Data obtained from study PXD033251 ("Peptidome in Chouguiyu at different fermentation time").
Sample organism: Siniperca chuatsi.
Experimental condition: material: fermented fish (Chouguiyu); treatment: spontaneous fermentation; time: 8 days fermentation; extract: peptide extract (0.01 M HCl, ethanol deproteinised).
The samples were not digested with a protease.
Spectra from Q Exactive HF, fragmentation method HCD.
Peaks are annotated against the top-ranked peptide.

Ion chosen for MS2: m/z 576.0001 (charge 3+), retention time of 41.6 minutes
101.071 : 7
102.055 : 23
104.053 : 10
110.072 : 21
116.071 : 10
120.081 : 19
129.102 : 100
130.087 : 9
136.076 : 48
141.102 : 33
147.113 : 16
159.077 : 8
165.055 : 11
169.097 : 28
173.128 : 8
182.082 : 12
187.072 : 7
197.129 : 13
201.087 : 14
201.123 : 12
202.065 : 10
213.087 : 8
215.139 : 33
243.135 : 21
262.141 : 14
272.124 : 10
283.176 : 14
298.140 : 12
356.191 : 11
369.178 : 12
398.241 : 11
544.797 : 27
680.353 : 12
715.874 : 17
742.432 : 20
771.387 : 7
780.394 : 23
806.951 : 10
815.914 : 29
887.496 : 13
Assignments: 887.496 (y8); 742.432 (y13++); 806.951 (y14++ +E); 243.135 (b2 +LE); 215.139 (a2); 101.071 (Q immonium); 102.055 (E immonium)
Matches: {"LELNQIKGEVDRKLA": 0.60}